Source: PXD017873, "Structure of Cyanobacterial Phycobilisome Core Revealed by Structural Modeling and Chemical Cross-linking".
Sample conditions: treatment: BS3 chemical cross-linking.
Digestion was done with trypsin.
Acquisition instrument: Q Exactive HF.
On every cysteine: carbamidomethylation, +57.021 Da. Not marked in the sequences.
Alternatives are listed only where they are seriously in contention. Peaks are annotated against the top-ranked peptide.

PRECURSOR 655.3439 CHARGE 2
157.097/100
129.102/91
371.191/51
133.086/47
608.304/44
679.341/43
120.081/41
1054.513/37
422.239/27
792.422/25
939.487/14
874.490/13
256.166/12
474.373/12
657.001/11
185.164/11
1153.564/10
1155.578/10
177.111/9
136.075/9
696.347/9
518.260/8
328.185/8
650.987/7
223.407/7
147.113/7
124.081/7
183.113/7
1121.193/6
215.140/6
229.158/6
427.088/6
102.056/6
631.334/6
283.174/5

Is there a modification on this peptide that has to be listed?
Yes, as follows: carbamylation on the N-terminus.

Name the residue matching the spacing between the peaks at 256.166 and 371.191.
Peak-to-peak difference 115.025; matches aspartate (D), residue mass 115.027.

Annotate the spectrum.
147.113	y1
422.239	y3
608.304	y5
679.341	y6
792.422	y7
939.487	y8
1054.513	y9
157.097	b1
256.166	b2
371.191	b3
518.260	b4
631.334	b5
129.102	a1
102.056	imm. E
120.081	imm. F

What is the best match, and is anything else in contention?
[+43.0058]-IVDFLAGEFQK (prob. 0.90)

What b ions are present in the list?
b1, b2, b3, b4 and b5.

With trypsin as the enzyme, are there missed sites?
Missed sites: 0.